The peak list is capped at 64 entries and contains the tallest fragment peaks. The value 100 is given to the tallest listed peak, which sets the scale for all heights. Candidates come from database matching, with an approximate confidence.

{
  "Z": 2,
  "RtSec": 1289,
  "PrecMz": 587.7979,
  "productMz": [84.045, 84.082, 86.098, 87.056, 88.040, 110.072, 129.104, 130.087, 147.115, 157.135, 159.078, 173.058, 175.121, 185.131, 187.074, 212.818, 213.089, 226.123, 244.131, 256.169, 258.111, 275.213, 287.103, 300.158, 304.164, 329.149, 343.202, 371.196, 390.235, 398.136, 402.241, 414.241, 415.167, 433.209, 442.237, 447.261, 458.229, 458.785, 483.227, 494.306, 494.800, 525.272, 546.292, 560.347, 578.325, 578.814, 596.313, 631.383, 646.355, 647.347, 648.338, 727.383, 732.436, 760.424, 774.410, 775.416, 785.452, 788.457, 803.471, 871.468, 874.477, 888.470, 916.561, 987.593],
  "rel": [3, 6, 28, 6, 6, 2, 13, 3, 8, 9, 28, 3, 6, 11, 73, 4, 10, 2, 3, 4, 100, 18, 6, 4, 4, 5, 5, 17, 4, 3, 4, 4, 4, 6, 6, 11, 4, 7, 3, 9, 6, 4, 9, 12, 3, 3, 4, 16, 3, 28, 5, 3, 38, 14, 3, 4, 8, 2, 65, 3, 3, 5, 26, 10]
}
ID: DGNQLTLEER
Reliability: 0.99
From protein: CD109 antigen (CD109, Q6YHK3) | Observed mass: 1173.581 Da
Explained peaks:
E-H2O immonium 84.045
L/I immonium 86.098
N immonium 87.056
a1+ 88.040
b2+ 173.058
y1+ 175.121
b3+ 287.103
y2+ 304.164
b4-NH3+ 398.136
b4+ 415.167
y3+ 433.209
y4+ 546.292
y5+ 647.347
y6+ 760.424
y7-NH3+ 871.468

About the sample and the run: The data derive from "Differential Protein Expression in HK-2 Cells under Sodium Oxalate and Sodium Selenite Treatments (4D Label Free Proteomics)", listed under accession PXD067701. The sample analysed here came from Homo sapiens. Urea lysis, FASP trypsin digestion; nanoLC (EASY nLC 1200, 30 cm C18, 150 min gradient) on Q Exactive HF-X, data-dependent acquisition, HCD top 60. Conditions of this sample: strain: HK-2; material: cells. The protein sample was treated with trypsin for digestion. Fragmentation mode: HCD.